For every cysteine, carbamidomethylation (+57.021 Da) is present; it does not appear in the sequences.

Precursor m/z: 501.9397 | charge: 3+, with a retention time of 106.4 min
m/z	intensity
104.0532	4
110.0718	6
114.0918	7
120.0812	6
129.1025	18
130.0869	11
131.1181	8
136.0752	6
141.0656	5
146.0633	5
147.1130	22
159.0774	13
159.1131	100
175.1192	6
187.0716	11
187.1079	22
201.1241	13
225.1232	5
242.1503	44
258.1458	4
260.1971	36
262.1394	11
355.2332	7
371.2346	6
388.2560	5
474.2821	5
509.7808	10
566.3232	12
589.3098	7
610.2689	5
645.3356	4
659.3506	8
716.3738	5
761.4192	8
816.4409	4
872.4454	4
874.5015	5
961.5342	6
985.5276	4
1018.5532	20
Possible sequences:
1. SVADLGSLTRLEDK - 99%
Modified residues: none
Chemical formula: C63H110N18O24
Calculated mass: 1502.7940 Da
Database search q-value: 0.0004
Protein: Paramyosin (unc-15, P10567)
Organism: Caenorhabditis elegans
Measured neutral mass: 1502.797 Da
Peptide ends: one end was not made by the enzyme
Fragment annotation: 129.1025: y1-H2O | 130.0869: y1-NH3 | 147.1130: y1 | 159.0774: internal AD-CO | 159.1131: a2 | 187.0716: internal AD | 187.1079: b2 | 201.1241: internal SL | 258.1458: b3 | 262.1394: y2 | 509.7808: y9^2 | 566.3232: y10^2 | 659.3506: y12^2 | 761.4192: y6 | 874.5015: y7 | 961.5342: y8 | 1018.5532: y9

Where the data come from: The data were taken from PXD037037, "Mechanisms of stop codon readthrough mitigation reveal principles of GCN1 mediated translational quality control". The study's record names Caenorhabditis elegans and Homo sapiens. Enzyme: trypsin. Note that the data were acquired on Q Exactive HF with HCD fragmentation.